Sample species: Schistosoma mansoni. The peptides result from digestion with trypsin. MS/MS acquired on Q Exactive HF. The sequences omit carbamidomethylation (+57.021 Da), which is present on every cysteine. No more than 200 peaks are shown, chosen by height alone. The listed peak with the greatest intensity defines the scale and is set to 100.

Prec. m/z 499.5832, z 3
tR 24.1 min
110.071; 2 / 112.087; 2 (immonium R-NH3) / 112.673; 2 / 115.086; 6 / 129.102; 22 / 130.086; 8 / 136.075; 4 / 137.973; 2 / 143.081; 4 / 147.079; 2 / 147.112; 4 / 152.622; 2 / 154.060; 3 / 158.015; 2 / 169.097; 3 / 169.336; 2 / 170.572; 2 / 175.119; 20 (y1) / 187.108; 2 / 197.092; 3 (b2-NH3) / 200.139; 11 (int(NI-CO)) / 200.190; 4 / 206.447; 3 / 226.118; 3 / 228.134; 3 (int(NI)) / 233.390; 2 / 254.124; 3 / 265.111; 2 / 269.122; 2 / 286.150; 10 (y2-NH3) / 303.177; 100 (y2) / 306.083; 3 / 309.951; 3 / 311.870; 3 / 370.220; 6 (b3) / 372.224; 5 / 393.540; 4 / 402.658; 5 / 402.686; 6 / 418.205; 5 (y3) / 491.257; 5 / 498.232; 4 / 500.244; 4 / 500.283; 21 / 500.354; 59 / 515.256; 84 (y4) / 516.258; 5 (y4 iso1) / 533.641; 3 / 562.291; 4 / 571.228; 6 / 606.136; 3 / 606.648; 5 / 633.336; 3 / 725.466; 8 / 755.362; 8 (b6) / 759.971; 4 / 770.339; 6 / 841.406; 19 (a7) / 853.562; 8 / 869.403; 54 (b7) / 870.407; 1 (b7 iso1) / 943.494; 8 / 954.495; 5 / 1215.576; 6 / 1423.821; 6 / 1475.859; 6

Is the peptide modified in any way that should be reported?
The answer is no.

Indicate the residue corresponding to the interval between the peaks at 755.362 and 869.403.
The gap comes to 114.041. The residue that fits is asparagine (N), residue mass 114.043.

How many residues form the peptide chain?
Its length is 12 residues.

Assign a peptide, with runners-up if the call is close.
VNRPCQNIPDQR [99%]

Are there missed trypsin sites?
The peptide contains none.

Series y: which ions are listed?
y1, y2, y3 and y4.